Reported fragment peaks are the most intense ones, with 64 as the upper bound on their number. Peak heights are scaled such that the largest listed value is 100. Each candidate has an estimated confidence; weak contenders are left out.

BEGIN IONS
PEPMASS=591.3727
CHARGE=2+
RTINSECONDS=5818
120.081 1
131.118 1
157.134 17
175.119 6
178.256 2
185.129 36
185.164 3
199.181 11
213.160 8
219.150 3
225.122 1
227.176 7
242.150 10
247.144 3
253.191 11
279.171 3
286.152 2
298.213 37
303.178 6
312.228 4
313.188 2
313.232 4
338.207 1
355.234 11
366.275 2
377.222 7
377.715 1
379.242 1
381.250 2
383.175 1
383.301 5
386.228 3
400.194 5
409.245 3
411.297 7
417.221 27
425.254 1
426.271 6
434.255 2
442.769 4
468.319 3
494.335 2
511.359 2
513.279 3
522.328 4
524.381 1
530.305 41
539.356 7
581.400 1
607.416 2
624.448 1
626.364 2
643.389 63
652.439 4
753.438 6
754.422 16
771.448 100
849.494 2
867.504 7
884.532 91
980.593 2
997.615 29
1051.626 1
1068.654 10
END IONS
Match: LAILQLLNQR (99%)
Modified residues: none
Calculated mass: 1180.7292 Da
Explained intensity: 88%
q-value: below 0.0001
Identified fragments:
- 157.134: a2
- 175.119: y1
- 185.129: b2
- 199.181: internal IL-CO
- 227.176: internal IL
- 242.150: internal LQ
- 286.152: y2-NH3
- 298.213: b3
- 303.178: y2
- 355.234: internal ILQ
- 377.715: y6-NH3(2+)
- 383.301: a4
- 386.228: y6(2+)
- 400.194: y3-NH3
- 411.297: b4
- 417.221: y3
- 426.271: internal AILQ
- 434.255: y7-NH3(2+)
- 442.769: y7(2+)
- 468.319: internal ILQL
- 511.359: a5
- 513.279: y4-NH3
- 522.328: b5-NH3
- 530.305: y4
- 539.356: b5
- 624.448: a6
- 626.364: y5-NH3
- 643.389: y5
- 652.439: b6
- 754.422: y6-NH3
- 771.448: y6
- 867.504: y7-NH3
- 884.532: y7
- 980.593: y8-NH3
- 997.615: y8
- 1051.626: y9-NH3
- 1068.654: y9

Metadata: Sample species: Moorella thermoacetica ATCC 39073. Recorded for this sample: strain: ATCC 39073. Proteolysis was carried out with trypsin. For these measurements the instrument was Orbitrap Fusion Lumos and fragmentation was done by HCD.